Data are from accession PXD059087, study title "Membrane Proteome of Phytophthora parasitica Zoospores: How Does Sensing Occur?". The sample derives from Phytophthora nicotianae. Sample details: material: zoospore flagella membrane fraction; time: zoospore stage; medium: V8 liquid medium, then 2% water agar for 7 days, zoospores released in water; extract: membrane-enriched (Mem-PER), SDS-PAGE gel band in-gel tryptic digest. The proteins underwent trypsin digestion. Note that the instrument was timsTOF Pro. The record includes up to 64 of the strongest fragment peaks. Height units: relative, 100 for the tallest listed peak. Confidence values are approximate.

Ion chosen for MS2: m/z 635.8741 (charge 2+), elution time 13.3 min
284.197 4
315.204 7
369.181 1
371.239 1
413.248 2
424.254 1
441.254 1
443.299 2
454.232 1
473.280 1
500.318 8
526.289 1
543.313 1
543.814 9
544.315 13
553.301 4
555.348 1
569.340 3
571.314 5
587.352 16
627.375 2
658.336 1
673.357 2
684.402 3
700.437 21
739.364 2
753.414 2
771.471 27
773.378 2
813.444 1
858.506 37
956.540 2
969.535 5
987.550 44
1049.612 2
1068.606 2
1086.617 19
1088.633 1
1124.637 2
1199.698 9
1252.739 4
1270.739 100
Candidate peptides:
1. ALVESALSGKPAK 0.99
Chemical formula: C56H99N15O18
Monoisotopic mass: 1269.7293 Da
Mass error: +3.5 ppm
Share of listed intensity explained: 89%
Backbone bonds with an ion: 11 of 12
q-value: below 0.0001
Stretches of unproven order: P11-A12
Peaks accounted for: 284.20 b3; 315.20 y3; 443.30 y4; 500.32 y5; 543.31 a6; 543.81 y11^2; 553.30 b6-H2O; 569.34 y6-H2O; 571.31 b6; 587.35 y6; 684.40 b7; 700.44 y7; 753.41 b8-H2O; 771.47 y8; 858.51 y9; 956.54 b10; 969.54 y10-H2O; 987.55 y10; 1068.61 y11-H2O; 1086.62 y11; 1124.64 b12; 1199.70 y12; 1270.74 p